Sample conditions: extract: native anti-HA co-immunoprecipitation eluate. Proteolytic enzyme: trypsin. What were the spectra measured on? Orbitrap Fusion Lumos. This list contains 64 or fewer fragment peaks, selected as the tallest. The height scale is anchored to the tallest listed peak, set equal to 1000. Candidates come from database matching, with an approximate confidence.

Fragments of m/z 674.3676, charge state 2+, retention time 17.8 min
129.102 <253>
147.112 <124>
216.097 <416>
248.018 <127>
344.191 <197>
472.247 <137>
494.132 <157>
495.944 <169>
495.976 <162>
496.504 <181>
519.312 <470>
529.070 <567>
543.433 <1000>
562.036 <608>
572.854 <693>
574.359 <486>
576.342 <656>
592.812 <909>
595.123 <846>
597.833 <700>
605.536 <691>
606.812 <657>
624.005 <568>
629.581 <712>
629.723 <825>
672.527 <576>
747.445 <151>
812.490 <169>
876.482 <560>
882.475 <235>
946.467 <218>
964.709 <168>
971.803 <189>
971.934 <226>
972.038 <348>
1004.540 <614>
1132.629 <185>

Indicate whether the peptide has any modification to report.
Yes. Modification list: oxidation on M8.

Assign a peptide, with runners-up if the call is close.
{"SQKQEIVM[Oxidation]LQK": "very strong"}

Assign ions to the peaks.
129.102 [y1-H2O]; 147.112 [y1]; 216.097 [b2]; 344.191 [b3]; 472.247 [b4]; 747.445 [y6]; 876.482 [y7]; 1004.540 [y8]; 1132.629 [y9]